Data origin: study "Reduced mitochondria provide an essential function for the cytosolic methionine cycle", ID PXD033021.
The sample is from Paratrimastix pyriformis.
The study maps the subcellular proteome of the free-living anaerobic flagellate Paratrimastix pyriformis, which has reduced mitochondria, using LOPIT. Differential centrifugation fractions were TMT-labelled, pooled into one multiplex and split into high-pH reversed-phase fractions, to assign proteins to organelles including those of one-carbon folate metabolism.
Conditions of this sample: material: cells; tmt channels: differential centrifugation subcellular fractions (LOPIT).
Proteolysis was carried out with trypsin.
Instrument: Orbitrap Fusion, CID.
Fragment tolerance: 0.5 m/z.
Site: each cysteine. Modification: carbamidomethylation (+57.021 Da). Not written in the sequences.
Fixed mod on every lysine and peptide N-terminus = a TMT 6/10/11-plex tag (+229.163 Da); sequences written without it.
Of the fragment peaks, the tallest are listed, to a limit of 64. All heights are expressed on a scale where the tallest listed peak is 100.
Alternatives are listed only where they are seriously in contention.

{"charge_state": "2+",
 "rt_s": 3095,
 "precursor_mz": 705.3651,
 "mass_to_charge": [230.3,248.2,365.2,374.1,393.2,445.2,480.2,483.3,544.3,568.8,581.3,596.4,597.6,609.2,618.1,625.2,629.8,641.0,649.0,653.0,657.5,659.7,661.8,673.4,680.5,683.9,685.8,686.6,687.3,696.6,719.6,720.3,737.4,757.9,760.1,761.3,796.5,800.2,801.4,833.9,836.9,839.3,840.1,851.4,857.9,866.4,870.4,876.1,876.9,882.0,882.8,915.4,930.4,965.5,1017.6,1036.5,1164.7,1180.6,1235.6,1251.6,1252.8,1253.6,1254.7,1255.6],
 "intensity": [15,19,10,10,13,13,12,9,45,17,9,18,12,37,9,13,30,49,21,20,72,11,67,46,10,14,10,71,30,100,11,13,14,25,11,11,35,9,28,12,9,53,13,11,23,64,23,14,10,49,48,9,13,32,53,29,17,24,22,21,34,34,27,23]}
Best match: YSEQEVAQAR
P(correct): 99%
Modified residues: only the fixed ones | Calculated mass: 1408.7149 Da | Intensity explained: 36% | Organism: Paratrimastix pyriformis | Residues the ladder does not order: none
Fragment assignments: y3 at 374.1; y4 at 445.2; y5 at 544.3; y6 at 673.4; y7 at 801.4; y8 at 930.4; y9 at 1017.6; b1 at 393.2; b2 at 480.2; b3 at 609.2; b4 at 737.4; b5 at 866.4; b6 at 965.5; b7 at 1036.5; b8 at 1164.7; b9 at 1235.6; b4-17 at 720.3; a1 at 365.2; a3 at 581.3; parent-18^2 at 696.6